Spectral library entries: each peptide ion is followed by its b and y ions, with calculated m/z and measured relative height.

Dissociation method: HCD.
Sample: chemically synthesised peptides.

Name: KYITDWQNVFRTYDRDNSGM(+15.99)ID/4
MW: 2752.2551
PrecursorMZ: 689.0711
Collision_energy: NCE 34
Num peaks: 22
134.04 100 y(1)
247.13 36 y(2)
292.17 23 b(2)
404.21 3 b(6)^2
405.25 27 b(3)
506.30 4 b(4)
525.26 3 b(8)^2
621.32 26 b(5)
648.32 3 b(10)^2
739.36 4 b(17)^3
768.37 9 b(18)^3
787.37 79 b(19)^3
803.35 3 y(13)^2
807.40 8 b(6)
821.37 4 y(20)^3
836.39 58 b(20)^3
909.91 7 y(15)^2
915.94 3 b(14)^2
1049.51 3 b(8)
1152.05 5 b(18)^2
1180.56 4 b(19)^2
1254.07 4 b(20)^2

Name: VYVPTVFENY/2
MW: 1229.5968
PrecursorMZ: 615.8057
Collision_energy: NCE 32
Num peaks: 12
182.08 38 y(1)
263.14 100 b(2)
296.12 23 y(2)
362.21 13 b(3)
425.17 2 y(3)
560.31 12 b(5)
572.24 5 y(4)
659.38 9 b(6)
671.30 8 y(5)
806.44 3 b(7)
869.40 16 y(7)
968.47 5 y(8)

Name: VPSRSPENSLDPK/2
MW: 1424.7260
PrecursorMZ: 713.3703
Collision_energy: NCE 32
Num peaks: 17
147.11 6 y(1)
197.13 1 b(2)
244.17 100 y(2)
359.19 3 y(3)
434.22 1 b(8)^2
440.26 2 b(4)
477.74 1 b(9)^2
527.29 1 b(5)
591.79 4 b(11)^2
663.84 3 y(12)^2
673.35 1 y(6)
753.39 2 b(7)
867.43 2 b(8)
899.45 1 y(8)
954.46 2 b(9)
1067.55 5 b(10)
1182.57 98 b(11)

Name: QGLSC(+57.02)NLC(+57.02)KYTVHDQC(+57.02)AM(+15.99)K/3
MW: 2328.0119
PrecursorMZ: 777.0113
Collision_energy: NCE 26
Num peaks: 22
147.11 16 y(1)
186.09 24 b(2)
294.15 7 y(2)
299.17 35 b(3)
453.18 31 y(7)^2
553.24 9 y(9)^2
653.27 16 y(5)
663.30 7 b(11)^2
698.82 7 y(11)^2
773.36 6 b(7)
778.84 23 y(12)^2
781.37 23 b(13)^2
835.38 8 y(13)^2
838.88 19 b(14)^2
892.40 18 y(14)^2
905.36 45 y(7)
972.42 24 y(15)^2
1004.43 9 y(8)
1015.93 100 y(16)^2
1072.47 16 y(17)^2
1100.98 24 y(18)^2
1105.48 6 y(9)

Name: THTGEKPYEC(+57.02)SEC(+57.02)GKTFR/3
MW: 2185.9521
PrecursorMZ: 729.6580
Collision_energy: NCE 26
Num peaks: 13
239.11 53 b(2)
340.16 7 b(3)
423.24 8 y(3)
602.26 8 b(10)^2
710.30 11 b(12)^2
767.33 26 y(12)^2
768.38 9 y(6)
831.37 9 y(13)^2
924.41 41 y(15)^2
974.93 100 y(16)^2
984.46 7 y(8)
1273.53 7 y(10)
1533.65 11 y(12)

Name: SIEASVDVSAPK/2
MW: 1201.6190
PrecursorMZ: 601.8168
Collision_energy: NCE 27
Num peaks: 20
147.11 1 y(1)
201.12 60 b(2)
244.17 17 y(2)
315.20 8 y(3)
330.17 23 b(3)
358.20 1 y(7)^2
401.20 9 b(4)
401.72 2 y(8)^2
402.23 12 y(4)
488.24 3 b(5)
501.30 9 y(5)
501.76 3 y(10)^2
558.30 1 y(11)^2
616.33 29 y(6)
702.33 1 b(7)
715.40 18 y(7)
802.43 47 y(8)
873.47 51 y(9)
888.43 1 b(9)
1002.51 100 y(10)

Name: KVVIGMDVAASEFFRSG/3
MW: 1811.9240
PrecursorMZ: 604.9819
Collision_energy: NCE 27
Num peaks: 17
163.07 20 y(2)
319.17 18 y(3)
327.24 17 b(3)
421.74 17 b(8)^2
457.26 22 b(9)^2
466.24 58 y(4)
486.23 66 y(9)^2
492.78 17 b(10)^2
613.31 100 y(5)
742.35 50 y(6)
743.41 53 b(7)
829.38 91 y(7)
842.48 73 b(8)
900.42 44 y(8)
913.52 57 b(9)
971.46 35 y(9)
984.55 18 b(10)

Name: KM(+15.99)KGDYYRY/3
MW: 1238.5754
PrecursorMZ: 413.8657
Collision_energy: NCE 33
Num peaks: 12
182.08 25 y(1)
251.13 3 y(3)^2
276.14 5 b(2)
288.64 7 b(5)^2
332.66 4 y(4)^2
338.18 40 y(2)
482.73 19 y(7)^2
501.25 100 y(3)
556.25 9 y(8)^2
664.31 64 y(4)
779.34 11 y(5)
836.36 52 y(6)

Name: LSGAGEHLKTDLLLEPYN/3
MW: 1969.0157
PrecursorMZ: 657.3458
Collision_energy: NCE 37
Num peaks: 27
133.06 100 y(1)
201.12 33 b(2)
258.14 5 b(3)
296.12 31 y(2)
329.18 7 b(4)
393.18 44 y(3)
447.25 1 b(9)^2
497.77 3 b(10)^2
515.25 2 b(6)
522.22 2 y(4)
555.28 17 b(11)^2
603.32 5 y(10)^2
611.82 28 b(12)^2
652.30 22 b(7)
659.87 4 y(11)^2
668.37 18 b(13)^2
724.91 4 b(14)^2
728.40 2 y(12)^2
765.39 15 b(8)
789.43 2 b(15)^2
893.48 7 b(9)
994.53 3 b(10)
1109.56 15 b(11)
1222.64 15 b(12)
1335.73 9 b(13)
1448.81 2 b(14)
1577.85 2 b(15)

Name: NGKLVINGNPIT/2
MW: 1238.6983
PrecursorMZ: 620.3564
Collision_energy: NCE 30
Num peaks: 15
120.07 23 y(1)
172.07 4 b(2)
233.15 7 y(2)
300.17 7 b(3)
330.20 55 y(3)
413.25 16 b(4)
444.25 6 y(4)
455.76 40 b(9)^2
501.27 5 y(5)
504.29 17 b(10)^2
512.32 32 b(5)
625.40 21 b(6)
739.45 7 b(7)
796.47 18 b(8)
910.51 100 b(9)